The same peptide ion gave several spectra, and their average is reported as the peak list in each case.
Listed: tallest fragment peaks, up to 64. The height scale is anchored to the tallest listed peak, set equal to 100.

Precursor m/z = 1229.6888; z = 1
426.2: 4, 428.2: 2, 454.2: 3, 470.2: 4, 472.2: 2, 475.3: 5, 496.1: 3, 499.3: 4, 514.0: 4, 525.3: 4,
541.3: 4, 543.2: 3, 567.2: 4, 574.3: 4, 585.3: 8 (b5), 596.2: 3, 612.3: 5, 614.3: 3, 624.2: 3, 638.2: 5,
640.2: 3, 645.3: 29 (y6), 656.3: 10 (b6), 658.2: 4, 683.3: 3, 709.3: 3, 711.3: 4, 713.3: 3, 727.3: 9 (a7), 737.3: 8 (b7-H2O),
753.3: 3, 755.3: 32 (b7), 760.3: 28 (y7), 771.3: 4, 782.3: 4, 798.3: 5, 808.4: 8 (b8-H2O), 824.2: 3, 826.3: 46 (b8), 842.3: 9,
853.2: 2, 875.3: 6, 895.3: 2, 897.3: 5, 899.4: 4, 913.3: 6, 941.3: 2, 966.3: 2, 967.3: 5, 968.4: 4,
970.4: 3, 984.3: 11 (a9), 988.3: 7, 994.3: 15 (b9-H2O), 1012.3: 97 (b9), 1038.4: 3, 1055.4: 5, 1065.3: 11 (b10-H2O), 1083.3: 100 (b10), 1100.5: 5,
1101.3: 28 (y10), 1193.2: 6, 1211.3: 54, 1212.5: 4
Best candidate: KLIDDAVAWAK [99%]
Mods: none; Formula: C57H92N14O16; Calculated monoisotopic mass: 1228.6816 Da; Explained intensity: 65%; Backbone bonds with an ion: 8 of 10; Taxon: Escherichia coli; Order not shown by the fragments: L2-D4

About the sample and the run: Sample organism: Escherichia coli. MS2 fragmentation method: CID. Low-resolution MS/MS; allow 0.5 m/z on fragment masses.